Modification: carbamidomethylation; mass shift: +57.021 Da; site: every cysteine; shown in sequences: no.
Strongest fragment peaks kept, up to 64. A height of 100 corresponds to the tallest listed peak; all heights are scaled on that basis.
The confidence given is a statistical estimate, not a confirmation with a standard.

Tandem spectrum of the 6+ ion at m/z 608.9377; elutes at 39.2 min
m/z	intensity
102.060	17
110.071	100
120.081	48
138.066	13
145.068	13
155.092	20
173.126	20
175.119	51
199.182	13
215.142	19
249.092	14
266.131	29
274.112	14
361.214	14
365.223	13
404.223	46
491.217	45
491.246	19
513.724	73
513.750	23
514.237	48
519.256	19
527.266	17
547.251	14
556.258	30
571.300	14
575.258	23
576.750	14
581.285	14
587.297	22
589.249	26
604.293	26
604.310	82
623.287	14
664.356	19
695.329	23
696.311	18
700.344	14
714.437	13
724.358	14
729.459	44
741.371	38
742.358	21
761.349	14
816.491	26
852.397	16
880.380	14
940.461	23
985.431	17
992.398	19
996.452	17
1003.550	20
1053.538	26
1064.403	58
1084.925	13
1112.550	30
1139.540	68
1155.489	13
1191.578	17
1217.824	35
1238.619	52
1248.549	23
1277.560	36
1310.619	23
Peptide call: HQHGSHGGLDIVIIEEEDDSDHHLAQHLSNDR with a calcium ion in place of two protons (+37.947 Da) (unlocalised) (tentative, 40%)
Peak labels:
110.071,imm(H)
175.119,y1
491.217,y4
527.266,y9^2
587.297,y10-17^2
589.249,b11^2
604.310,y5
695.329,b13^2
741.371,y6
852.397,y7-17
880.380,y15^2
940.461,y8
1053.538,y9
1064.403,b10
1310.619,y11-17

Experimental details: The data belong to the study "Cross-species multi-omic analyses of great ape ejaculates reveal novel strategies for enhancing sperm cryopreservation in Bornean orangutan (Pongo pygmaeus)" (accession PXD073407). Organisms in this study: Pan troglodytes and Pongo pygmaeus. Cleavage enzyme: trypsin. Run on Orbitrap Fusion.